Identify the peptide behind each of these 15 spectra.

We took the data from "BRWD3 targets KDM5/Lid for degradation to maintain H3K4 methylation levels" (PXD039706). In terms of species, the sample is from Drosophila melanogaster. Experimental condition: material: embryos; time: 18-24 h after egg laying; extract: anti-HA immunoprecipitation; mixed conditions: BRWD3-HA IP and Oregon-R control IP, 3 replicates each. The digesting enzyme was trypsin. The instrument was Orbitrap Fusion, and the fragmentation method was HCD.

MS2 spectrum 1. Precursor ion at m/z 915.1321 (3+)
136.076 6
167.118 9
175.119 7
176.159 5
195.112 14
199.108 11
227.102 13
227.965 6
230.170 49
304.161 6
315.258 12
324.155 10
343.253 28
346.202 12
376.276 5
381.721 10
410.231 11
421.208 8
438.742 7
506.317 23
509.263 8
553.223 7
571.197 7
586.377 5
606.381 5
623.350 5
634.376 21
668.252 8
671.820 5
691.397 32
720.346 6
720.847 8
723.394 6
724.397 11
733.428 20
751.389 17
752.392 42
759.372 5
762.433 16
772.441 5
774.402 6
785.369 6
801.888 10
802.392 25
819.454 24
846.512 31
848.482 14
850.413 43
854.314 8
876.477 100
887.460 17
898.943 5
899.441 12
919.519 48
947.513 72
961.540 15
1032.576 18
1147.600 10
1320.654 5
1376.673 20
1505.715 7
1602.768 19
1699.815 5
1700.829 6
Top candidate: (+229.16)-LYQGAGGAPPPEGGDDADLK(+229.16)DEL
Certainty: 99%
Close rivals: none found
Peaks accounted for: 136.076 imm(Y); 167.118 int. PP-CO; 195.112 int. PP; 199.108 int. PE-CO; 227.102 int. PE; 230.170 intact tag; 315.258 a(1); 324.155 int. PPE; 343.253 b(1); 421.208 int. PPPE; 506.317 b(2); 553.223 int. PPEGGD; 571.197 int. PEGGDD; 586.377 int. DLK(+229.16); 606.381 a(3); 634.376 b(3); 691.397 b(4); 733.428 y(4); 762.433 b(5); 801.888 y(13)^2; 819.454 b(6); 846.512 y(5); 848.482 a(7); 850.413 y(14)^2; 876.477 b(7); 898.943 y(15)^2; 919.519 a(8); 947.513 b(8); 961.540 y(6); 1032.576 y(7); 1147.600 y(8); 1376.673 y(11); 1505.715 y(12); 1602.768 y(13); 1699.815 y(14); 1700.829 y(14) M+1

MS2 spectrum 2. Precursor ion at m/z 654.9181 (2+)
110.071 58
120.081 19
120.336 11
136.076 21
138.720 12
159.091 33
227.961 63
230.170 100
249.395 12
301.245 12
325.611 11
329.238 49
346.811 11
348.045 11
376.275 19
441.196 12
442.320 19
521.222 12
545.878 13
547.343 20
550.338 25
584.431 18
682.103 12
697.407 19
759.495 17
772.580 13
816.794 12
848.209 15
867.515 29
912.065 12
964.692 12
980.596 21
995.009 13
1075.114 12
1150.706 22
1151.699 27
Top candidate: (+229.16)-VLGLFSSK(+229.16)
Certainty: 98%
Close rivals: none found
Peaks accounted for: 120.081 imm(F); 230.170 intact tag; 301.245 a(1); 329.238 b(1); 376.275 y(1); 442.320 b(2); 550.338 y(3); 697.407 y(4); 759.495 b(5); 867.515 y(6); 980.596 y(7)

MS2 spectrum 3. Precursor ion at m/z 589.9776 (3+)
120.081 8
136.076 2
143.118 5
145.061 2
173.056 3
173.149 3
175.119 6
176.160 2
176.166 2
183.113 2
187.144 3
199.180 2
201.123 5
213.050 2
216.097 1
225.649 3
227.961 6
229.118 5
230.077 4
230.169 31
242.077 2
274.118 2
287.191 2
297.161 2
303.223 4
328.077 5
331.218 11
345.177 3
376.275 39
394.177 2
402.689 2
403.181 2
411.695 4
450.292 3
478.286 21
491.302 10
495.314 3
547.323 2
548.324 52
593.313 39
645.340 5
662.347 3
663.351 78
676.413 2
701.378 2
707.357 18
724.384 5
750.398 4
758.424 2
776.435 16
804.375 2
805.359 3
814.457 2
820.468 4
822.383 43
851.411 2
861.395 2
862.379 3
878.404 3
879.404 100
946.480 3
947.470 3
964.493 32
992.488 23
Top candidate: (+229.16)-TFDNDGLIDGDK(+229.16)
Certainty: 99%
Close rivals: none found
Peaks accounted for: 120.081 imm(F); 145.061 int. DG-CO; 173.056 int. DG; 201.123 int. ID-CO; 229.118 int. ID; 230.077 int. DN; 230.169 intact tag; 303.223 a(1); 331.218 b(1); 376.275 y(1); 450.292 a(2); 478.286 b(2); 491.302 y(2); 548.324 y(3); 593.313 b(3); 645.340 y(4)-H2O; 663.351 y(4); 707.357 b(4); 758.424 y(5)-H2O; 776.435 y(5); 804.375 b(5)-H2O; 805.359 b(5)-NH3; 822.383 b(5); 851.411 a(6); 861.395 b(6)-H2O; 862.379 b(6)-NH3; 879.404 b(6); 964.493 a(7); 992.488 b(7)

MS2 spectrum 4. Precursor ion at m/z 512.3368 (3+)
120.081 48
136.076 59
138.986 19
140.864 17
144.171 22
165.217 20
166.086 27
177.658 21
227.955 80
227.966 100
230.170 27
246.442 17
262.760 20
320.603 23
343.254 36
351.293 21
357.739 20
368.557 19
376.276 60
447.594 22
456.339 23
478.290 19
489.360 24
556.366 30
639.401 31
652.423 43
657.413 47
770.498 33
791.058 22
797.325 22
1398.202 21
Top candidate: (+229.16)-NIVTLLYIK(+229.16)
Certainty: 95%
Close rivals: none found
Peaks accounted for: 136.076 imm(Y); 230.170 intact tag; 376.276 y(1); 489.360 y(2); 556.366 b(3); 639.401 b(4)-H2O; 652.423 y(3); 657.413 b(4); 770.498 b(5)

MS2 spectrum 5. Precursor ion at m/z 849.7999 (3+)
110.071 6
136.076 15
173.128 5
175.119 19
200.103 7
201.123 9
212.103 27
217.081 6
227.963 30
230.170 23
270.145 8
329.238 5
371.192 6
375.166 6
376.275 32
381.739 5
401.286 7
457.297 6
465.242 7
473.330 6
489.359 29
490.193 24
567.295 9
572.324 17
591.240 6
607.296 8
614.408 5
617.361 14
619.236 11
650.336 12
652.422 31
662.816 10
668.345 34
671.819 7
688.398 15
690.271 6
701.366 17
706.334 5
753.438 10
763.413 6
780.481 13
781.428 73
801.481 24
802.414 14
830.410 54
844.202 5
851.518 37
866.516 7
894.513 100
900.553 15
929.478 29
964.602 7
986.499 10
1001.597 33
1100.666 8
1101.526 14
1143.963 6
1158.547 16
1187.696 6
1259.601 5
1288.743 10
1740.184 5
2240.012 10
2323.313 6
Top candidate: (+229.16)-SYSTLLPNYDEAIAQYLK(+229.16)
Certainty: 99%
Close rivals: none found
Peaks accounted for: 136.076 imm(Y); 230.170 intact tag; 375.166 int. PNY; 376.275 y(1); 489.359 y(2); 490.193 int. PNYD; 567.295 b(3); 619.236 int. PNYDE; 650.336 b(4)-H2O; 652.422 y(3); 668.345 b(4); 690.271 int. PNYDEA; 753.438 a(5); 763.413 b(5)-H2O; 780.481 y(4); 781.428 b(5); 851.518 y(5); 866.516 a(6); 894.513 b(6); 964.602 y(6)

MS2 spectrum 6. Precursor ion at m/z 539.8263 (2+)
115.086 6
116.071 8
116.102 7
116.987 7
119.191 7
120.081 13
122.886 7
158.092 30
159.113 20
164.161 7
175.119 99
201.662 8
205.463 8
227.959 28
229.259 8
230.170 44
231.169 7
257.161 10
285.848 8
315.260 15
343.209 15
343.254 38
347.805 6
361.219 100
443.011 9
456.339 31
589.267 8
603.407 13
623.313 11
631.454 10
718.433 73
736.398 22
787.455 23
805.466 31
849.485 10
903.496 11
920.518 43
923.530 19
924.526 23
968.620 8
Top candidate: (+229.16)-LLFDSVR
Certainty: 99%
Close rivals: none found
Peaks accounted for: 120.081 imm(F); 158.092 y(1)-NH3; 175.119 y(1); 230.170 intact tag; 257.161 y(2)-NH3; 315.260 a(1); 343.209 y(3)-H2O; 343.254 b(1); 361.219 y(3); 456.339 b(2); 603.407 b(3); 623.313 y(5); 718.433 b(4); 736.398 y(6); 787.455 b(5)-H2O; 805.466 b(5)

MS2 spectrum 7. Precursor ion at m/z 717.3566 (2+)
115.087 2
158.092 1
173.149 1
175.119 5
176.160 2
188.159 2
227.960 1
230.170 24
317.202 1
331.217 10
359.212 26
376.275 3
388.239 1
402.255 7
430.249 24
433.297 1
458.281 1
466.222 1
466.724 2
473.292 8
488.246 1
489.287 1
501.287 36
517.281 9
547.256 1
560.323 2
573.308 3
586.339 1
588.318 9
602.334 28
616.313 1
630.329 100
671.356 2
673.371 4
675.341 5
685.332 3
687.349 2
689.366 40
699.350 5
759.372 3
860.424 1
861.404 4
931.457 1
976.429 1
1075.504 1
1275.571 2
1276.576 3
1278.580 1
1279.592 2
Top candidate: (+229.16)-EVDADTAQAER
Certainty: 99%
Close rivals: none found
Peaks accounted for: 158.092 y(1)-NH3; 175.119 y(1); 230.170 intact tag; 331.217 a(1); 359.212 b(1); 458.281 b(2); 573.308 b(3); 675.341 y(6); 759.372 b(5); 860.424 b(6); 861.404 y(8); 931.457 b(7); 976.429 y(9); 1075.504 y(10)

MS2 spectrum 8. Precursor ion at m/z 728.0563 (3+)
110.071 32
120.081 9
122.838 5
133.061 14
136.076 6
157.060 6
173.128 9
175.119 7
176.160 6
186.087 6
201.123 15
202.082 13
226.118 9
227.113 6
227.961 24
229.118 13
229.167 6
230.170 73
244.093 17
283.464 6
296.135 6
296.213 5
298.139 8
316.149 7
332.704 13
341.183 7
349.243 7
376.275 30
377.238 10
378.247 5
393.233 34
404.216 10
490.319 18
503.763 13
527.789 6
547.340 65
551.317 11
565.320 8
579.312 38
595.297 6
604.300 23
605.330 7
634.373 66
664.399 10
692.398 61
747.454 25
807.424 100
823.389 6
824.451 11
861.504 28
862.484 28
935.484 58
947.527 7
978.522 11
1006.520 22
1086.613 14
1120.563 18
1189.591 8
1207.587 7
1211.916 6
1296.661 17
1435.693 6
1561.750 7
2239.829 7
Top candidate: (+229.16)-YWLDQANSLDLSGNK(+229.16)
Certainty: 99%
Close rivals: none found
Peaks accounted for: 136.076 imm(Y); 173.128 int. SL-CO; 186.087 int. AN; 201.123 int. SL; 202.082 int. NS; 229.118 int. LD; 230.170 intact tag; 244.093 int. DQ; 298.139 int. SLD-H2O; 316.149 int. SLD; 376.275 y(1); 393.233 b(1); 490.319 y(2); 547.340 y(3); 551.317 a(2); 579.312 b(2); 634.373 y(4); 664.399 a(3); 692.398 b(3); 747.454 y(5); 807.424 b(4); 862.484 y(6); 935.484 b(5); 978.522 a(6); 1006.520 b(6); 1120.563 b(7); 1189.591 b(8)-H2O; 1207.587 b(8); 1435.693 b(10)

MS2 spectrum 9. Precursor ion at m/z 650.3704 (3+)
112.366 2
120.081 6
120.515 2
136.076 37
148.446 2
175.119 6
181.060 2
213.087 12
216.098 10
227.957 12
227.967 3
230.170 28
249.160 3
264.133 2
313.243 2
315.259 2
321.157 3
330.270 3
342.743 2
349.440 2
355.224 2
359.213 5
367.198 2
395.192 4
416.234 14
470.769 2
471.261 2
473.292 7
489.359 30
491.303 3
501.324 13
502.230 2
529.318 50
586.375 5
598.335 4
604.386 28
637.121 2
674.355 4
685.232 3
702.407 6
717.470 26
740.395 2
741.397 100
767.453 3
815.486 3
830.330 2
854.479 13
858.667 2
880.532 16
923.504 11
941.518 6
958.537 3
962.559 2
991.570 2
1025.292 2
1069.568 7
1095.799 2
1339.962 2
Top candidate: (+229.16)-EGLPDLSQYLDK(+229.16)L
Certainty: 99%
Close rivals: none found
Peaks accounted for: 136.076 imm(Y); 213.087 int. PD; 216.098 int. SQ; 230.170 intact tag; 359.213 b(1); 416.234 b(2); 473.292 int. DK(+229.16); 489.359 y(2); 501.324 a(3); 529.318 b(3); 586.375 y(3)-H2O; 604.386 y(3); 717.470 y(4); 741.397 b(5); 854.479 b(6); 880.532 y(5); 923.504 b(7)-H2O; 941.518 b(7); 991.570 y(6)-NH3; 1069.568 b(8)

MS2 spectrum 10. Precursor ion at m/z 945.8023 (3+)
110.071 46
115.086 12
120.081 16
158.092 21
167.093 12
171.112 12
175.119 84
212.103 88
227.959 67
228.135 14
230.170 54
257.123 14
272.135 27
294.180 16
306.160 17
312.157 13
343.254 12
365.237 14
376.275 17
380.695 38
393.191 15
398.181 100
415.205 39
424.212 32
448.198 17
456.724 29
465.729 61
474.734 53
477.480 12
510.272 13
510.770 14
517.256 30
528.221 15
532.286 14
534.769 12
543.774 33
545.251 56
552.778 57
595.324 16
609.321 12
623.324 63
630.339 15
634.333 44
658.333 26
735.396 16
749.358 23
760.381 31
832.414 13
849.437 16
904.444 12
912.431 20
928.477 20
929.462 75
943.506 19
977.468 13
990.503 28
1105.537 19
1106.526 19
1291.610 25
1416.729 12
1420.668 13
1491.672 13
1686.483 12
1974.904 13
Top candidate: (+229.16)-YTEHSTVGLAQQWDQLDQLSMR
Certainty: 99%
Close rivals: none found
Peaks accounted for: 110.071 imm(H); 158.092 y(1)-NH3; 171.112 int. GL; 175.119 y(1); 230.170 intact tag; 257.123 int. QQ; 306.160 y(2); 365.237 a(1); 380.695 b(4)^2; 393.191 y(3); 415.205 b(5)-H2O^2; 424.212 b(5)^2; 465.729 b(6)-H2O^2; 474.734 b(6)^2; 543.774 b(8)-H2O^2; 552.778 b(8)^2; 595.324 a(3); 609.321 b(9)^2; 623.324 b(3); 634.333 y(5); 749.358 y(6); 760.381 b(4); 990.503 y(8); 1105.537 y(9); 1291.610 y(10); 1416.729 b(11)

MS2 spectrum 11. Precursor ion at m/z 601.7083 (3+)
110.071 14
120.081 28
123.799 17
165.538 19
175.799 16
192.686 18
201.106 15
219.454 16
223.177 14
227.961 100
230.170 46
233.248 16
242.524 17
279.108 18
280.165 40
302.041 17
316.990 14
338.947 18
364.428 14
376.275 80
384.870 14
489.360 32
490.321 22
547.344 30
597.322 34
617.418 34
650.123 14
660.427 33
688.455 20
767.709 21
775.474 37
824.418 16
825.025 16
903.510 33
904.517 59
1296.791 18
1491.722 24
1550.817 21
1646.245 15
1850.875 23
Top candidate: (+229.16)-IFGLNEVLAQIK(+229.16)
Certainty: 99%
Close rivals: none found
Peaks accounted for: 120.081 imm(F); 230.170 intact tag; 376.275 y(1); 489.360 y(2); 490.321 b(2); 547.344 b(3); 617.418 y(3); 660.427 b(4); 688.455 y(4); 903.510 b(6)

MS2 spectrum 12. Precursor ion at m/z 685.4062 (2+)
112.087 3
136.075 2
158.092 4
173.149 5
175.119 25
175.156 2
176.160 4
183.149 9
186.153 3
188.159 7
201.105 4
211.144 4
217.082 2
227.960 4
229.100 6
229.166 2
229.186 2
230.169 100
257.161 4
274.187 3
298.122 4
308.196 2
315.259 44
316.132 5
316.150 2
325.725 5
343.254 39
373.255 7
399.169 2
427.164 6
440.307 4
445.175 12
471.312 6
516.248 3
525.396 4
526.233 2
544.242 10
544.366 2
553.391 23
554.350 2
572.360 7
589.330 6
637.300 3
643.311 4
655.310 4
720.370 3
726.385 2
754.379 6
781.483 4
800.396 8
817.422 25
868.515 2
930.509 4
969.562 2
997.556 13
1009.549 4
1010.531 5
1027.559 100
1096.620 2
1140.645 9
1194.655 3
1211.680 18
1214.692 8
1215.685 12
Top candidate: (+229.16)-LPLPMSEVVR
Certainty: 99%
Close rivals: none found
Peaks accounted for: 112.087 imm(R-NH3); 158.092 y(1)-NH3; 175.119 y(1); 183.149 int. PL-CO; 201.105 int. PM-CO; 211.144 int. PL; 217.082 int. SE; 229.100 int. PM; 230.169 intact tag; 257.161 y(2)-NH3; 274.187 y(2); 298.122 int. PMS-H2O; 308.196 int. PLP; 315.259 a(1); 316.132 int. PMS; 316.150 int. SEV; 343.254 b(1); 373.255 y(3); 440.307 b(2); 445.175 int. PMSE; 525.396 a(3); 544.242 int. PMSEV; 553.391 b(3); 589.330 y(5); 643.311 int. PMSEVV; 655.310 int. PLPMSE; 720.370 y(6); 781.483 b(5); 800.396 y(7)-NH3; 817.422 y(7); 868.515 b(6); 930.509 y(8); 969.562 a(7); 997.556 b(7); 1009.549 y(9)-H2O; 1010.531 y(9)-NH3; 1027.559 y(9); 1096.620 b(8)

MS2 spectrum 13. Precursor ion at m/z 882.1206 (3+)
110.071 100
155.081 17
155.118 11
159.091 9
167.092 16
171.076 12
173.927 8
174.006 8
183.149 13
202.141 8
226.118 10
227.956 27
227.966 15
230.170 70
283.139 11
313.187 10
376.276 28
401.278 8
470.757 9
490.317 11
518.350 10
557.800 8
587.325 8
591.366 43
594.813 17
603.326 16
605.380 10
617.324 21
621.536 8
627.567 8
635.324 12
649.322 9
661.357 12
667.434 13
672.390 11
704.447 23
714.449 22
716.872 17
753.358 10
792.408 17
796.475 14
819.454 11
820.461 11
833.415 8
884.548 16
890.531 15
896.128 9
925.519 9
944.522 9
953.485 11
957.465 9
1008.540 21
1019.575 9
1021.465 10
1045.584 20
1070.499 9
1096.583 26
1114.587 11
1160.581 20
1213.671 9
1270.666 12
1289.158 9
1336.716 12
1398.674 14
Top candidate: (+229.16)-M(+15.99)QLLEENGHAQEEWISQK(+229.16)
Certainty: 90%
Close rivals: none found
Peaks accounted for: 110.071 imm(H); 159.091 imm(W); 230.170 intact tag; 376.276 y(1); 591.366 y(3); 649.322 b(9)^2; 667.434 b(4)-CH4SO; 704.447 y(4); 796.475 b(5)-CH4SO; 890.531 y(5); 925.519 b(6)-CH4SO; 957.465 y(14)^2; 1019.575 y(6); 1096.583 b(8)-CH4SO; 1160.581 b(8)

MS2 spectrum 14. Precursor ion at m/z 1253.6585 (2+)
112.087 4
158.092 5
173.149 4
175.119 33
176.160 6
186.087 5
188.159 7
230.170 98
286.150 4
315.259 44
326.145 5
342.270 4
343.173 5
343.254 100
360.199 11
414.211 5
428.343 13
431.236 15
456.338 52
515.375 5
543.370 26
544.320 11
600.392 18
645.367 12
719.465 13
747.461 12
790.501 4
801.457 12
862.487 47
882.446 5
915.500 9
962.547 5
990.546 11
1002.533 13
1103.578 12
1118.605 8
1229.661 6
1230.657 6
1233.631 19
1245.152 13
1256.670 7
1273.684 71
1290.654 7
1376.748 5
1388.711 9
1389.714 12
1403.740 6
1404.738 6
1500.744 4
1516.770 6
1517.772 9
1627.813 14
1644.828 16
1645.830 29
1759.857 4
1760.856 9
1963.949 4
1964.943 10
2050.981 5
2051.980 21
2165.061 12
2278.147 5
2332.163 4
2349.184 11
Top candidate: (+229.16)-LISGFDQQDGLTSNGVTLAGQR
Certainty: 99%
Close rivals: none found
Peaks accounted for: 112.087 imm(R-NH3); 158.092 y(1)-NH3; 175.119 y(1); 186.087 int. GQ; 230.170 intact tag; 286.150 y(2)-NH3; 315.259 a(1); 343.173 y(3)-NH3; 343.254 b(1); 360.199 y(3); 414.211 y(4)-NH3; 428.343 a(2); 431.236 y(4); 456.338 b(2); 515.375 a(3); 543.370 b(3); 544.320 y(5); 600.392 b(4); 645.367 y(6); 719.465 a(5); 747.461 b(5); 801.457 y(8); 862.487 b(6); 915.500 y(9); 962.547 a(7); 990.546 b(7); 1002.533 y(10); 1103.578 y(11); 1118.605 b(8); 1233.631 b(9); 1245.152 prec-NH3^2; 1256.670 y(13)-NH3; 1273.684 y(13); 1290.654 b(10); 1388.711 y(14); 1389.714 y(14) M+1; 1403.740 b(11); 1404.738 b(11) M+1; 1516.770 y(15); 1517.772 y(15) M+1; 1627.813 y(16)-NH3; 1644.828 y(16); 1645.830 y(16) M+1; 1759.857 y(17); 1760.856 y(17) M+1; 1963.949 y(19); 1964.943 y(19) M+1; 2050.981 y(20)

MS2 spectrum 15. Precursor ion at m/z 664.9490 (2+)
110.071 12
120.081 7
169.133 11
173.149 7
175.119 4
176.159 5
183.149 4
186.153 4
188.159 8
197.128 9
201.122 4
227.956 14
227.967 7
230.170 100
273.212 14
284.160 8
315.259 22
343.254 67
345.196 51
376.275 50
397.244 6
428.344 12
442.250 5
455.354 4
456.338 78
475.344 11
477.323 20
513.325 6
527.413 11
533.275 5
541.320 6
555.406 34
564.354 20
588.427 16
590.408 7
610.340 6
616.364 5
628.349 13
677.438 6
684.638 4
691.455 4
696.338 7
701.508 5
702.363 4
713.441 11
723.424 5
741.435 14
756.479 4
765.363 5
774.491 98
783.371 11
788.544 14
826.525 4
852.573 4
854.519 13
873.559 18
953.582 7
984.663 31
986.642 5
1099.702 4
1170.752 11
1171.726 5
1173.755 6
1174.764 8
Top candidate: (+229.16)-LIVPLSTK(+229.16)
Certainty: 99%
Close rivals: none found
Peaks accounted for: 169.133 int. VP-CO; 197.128 int. VP; 201.122 int. LS; 230.170 intact tag; 315.259 a(1); 343.254 b(1); 376.275 y(1); 397.244 int. VPLS; 428.344 a(2); 456.338 b(2); 477.323 y(2); 527.413 a(3); 555.406 b(3); 564.354 y(3); 677.438 y(4); 756.479 y(5)-H2O; 774.491 y(5); 852.573 b(6); 873.559 y(6); 986.642 y(7)